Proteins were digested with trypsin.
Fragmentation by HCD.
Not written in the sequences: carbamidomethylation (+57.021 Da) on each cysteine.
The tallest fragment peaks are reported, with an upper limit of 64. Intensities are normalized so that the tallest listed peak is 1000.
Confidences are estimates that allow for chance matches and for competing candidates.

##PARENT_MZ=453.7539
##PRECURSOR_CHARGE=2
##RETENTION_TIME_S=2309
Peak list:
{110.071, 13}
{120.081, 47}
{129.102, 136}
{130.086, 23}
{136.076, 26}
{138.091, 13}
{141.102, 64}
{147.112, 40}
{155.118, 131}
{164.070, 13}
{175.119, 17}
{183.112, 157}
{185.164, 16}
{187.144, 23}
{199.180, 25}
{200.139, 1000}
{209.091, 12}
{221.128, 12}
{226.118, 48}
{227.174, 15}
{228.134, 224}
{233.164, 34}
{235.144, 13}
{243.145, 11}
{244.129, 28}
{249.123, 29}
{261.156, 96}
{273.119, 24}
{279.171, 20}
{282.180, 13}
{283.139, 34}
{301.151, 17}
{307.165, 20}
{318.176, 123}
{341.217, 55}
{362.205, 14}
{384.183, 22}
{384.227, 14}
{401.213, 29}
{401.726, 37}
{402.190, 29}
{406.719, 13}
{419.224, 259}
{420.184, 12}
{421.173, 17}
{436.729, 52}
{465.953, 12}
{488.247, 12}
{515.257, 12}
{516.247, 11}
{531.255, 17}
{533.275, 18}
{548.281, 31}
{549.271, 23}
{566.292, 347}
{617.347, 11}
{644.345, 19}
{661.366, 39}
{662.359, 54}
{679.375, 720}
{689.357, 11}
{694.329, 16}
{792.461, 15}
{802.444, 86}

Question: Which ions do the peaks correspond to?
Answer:
- 147.112: y1
- 261.156: y2
- 318.176: y3
- 419.224: y4
- 566.292: y5
- 679.375: y6
- 792.461: y7
- 228.134: b2
- 341.217: b3
- 129.102: y1-H2O
- 130.086: y1-NH3
- 243.145: y2-H2O
- 244.129: y2-NH3
- 301.151: y3-NH3
- 401.213: y4-H2O
- 548.281: y5-H2O
- 661.366: y6-H2O
- 200.139: a2
- 199.180: IL-CO internal
- 221.128: FT-CO internal
- 227.174: IL internal
- 249.123: FT internal
- 273.119: TGN internal
- 362.205: LFT internal
- 420.184: FTGN internal
- 120.081: immonium F

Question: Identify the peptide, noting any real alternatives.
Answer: NILFTGNK, probability 99%